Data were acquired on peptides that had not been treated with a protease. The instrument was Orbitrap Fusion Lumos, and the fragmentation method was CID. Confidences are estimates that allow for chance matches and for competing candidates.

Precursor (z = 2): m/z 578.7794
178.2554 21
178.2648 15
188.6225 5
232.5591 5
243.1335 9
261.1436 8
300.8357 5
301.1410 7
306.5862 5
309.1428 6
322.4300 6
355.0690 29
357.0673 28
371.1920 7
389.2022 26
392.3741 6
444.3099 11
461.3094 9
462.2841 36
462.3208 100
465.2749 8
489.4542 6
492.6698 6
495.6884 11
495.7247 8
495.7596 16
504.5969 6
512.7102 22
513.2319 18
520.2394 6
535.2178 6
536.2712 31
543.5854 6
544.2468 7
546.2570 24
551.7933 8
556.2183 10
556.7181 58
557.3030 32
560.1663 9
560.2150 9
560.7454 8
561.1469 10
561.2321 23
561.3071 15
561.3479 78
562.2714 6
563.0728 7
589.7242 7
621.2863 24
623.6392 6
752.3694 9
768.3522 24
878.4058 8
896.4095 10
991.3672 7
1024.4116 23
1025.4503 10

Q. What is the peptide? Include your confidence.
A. LYENTFQEL
Chance of being right: 99%

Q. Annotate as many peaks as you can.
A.
| m/z | ion |
|---|---|
| 261.14 | y2 |
| 389.20 | y3 |
| 536.27 | y4 |
| 520.24 | b4 |
| 621.29 | b5 |
| 768.35 | b6 |
| 896.41 | b7 |
| 1025.45 | b8 |
| 243.13 | y2-H2O |
| 371.19 | y3-H2O |
| 878.41 | b7-H2O |

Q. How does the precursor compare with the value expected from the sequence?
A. m/z (calc) = 578.7797; error = -0.5 ppm.

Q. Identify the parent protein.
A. Protein ITPRID2 (ITPRID2, P28290), residues 953 to 961.